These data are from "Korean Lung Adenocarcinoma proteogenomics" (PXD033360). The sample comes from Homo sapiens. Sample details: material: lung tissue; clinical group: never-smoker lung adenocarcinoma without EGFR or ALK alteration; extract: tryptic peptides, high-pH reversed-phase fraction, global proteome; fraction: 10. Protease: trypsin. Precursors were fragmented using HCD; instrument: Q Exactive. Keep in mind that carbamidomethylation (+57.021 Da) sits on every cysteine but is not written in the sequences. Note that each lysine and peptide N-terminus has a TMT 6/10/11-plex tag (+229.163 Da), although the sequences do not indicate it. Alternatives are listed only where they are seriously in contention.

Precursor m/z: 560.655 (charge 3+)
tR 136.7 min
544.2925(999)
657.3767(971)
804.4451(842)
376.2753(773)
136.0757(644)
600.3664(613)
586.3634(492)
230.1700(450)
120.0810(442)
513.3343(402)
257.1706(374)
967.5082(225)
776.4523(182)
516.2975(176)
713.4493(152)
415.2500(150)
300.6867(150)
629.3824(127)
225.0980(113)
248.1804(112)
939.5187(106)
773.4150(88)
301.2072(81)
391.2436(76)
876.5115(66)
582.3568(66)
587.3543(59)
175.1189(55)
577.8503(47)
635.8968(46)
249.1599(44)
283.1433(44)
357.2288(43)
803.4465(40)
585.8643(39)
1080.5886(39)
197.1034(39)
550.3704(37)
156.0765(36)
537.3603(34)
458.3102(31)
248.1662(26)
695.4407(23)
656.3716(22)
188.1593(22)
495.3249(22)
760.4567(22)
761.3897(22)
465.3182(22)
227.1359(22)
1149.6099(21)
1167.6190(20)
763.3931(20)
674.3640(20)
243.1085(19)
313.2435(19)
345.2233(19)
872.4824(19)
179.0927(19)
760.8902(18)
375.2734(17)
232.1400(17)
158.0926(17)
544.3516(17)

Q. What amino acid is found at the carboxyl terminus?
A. It is lysine (K).

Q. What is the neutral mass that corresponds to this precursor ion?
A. 1678.943 Da, found by subtracting 1.00728 from the m/z and multiplying the difference by 3.

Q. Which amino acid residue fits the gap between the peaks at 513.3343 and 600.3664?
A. A gap of 87.0321 fits serine (S), residue mass 87.0320.

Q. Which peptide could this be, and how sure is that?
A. ANELFYLSHK
Match confidence: confident

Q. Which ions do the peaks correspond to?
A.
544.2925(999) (b3)
657.3767(971) (b4)
804.4451(842) (b5)
376.2753(773) (y1)
136.0757(644) (imm Y)
600.3664(613) (y3)
586.3634(492) (?)
230.1700(450) (intact tag)
120.0810(442) (imm F)
513.3343(402) (y2)
257.1706(374) (y2++)
967.5082(225) (b6)
776.4523(182) (a5)
516.2975(176) (a3)
713.4493(152) (y4)
415.2500(150) (b2)
300.6867(150) (y3++)
629.3824(127) (a4)
225.0980(113) (SH internal)
248.1804(112) (?)
939.5187(106) (a6)
773.4150(88) (?)
301.2072(81) (b1)
391.2436(76) (?)
876.5115(66) (y5)
582.3568(66) (y3-H2O)
587.3543(59) (?)
175.1189(55) (?)
577.8503(47) (?)
635.8968(46) (?)
249.1599(44) (?)
283.1433(44) (?)
357.2288(43) (y4++)
803.4465(40) (?)
585.8643(39) (?)
1080.5886(39) (b7)
197.1034(39) (SH-CO internal)
550.3704(37) (?)
156.0765(36) (?)
537.3603(34) (?)
458.3102(31) (?)
248.1662(26) (?)
695.4407(23) (y4-H2O)
656.3716(22) (?)
188.1593(22) (?)
495.3249(22) (y2-H2O)
760.4567(22) (?)
761.3897(22) (?)
465.3182(22) (?)
227.1359(22) (?)
1149.6099(21) (b8-H2O)
1167.6190(20) (b8)
763.3931(20) (?)
674.3640(20) (?)
243.1085(19) (?)
313.2435(19) (?)
345.2233(19) (?)
872.4824(19) (?)
179.0927(19) (?)
760.8902(18) (?)
375.2734(17) (?)
232.1400(17) (?)
158.0926(17) (?)
544.3516(17) (?)

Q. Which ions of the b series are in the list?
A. b1, b2, b3, b4, b5, b6, b7 and b8.

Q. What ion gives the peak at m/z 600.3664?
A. The peak at m/z 600.3664 comes from y3, that is, the last 3 residues (SHK), charge 1+.